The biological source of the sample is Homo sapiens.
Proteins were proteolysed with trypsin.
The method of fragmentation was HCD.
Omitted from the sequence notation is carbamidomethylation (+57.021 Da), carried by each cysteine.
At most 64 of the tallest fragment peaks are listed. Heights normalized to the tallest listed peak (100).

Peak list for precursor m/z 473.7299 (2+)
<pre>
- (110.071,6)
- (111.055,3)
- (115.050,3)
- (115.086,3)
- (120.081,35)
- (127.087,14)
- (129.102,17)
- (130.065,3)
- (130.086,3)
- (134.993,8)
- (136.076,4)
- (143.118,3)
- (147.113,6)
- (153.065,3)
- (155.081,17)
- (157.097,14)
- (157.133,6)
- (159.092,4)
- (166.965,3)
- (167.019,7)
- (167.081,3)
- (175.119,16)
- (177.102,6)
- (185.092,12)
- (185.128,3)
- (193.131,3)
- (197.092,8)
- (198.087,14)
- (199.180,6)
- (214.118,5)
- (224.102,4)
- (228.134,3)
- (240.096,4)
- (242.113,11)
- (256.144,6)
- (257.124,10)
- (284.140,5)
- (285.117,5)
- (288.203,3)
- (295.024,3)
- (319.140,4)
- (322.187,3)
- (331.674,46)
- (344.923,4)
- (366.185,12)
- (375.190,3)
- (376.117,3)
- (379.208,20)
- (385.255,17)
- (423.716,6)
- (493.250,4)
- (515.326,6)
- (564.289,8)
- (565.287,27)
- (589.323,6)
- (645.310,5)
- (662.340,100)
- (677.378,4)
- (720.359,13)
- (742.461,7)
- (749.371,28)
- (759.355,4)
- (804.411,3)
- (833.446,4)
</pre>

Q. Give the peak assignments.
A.
175.119  y1
322.187  y2
379.208  y3
565.287  y4
662.340  y5
331.674  y5++
749.371  y6
375.190  y6++
423.716  y7++
198.087  b2
285.117  b3
645.310  y5-NH3
366.185  y6-H2O++
257.124  a3
157.097  internal-PS-CO
167.081  internal-PS-H2O
185.092  internal-PS
256.144  internal-PW-CO
284.140  internal-PW
120.081  imm F
159.092  imm W

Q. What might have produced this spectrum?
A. [+43.0058]-GPSPWGFR
Confidence: almost certain, 99%
Next best: none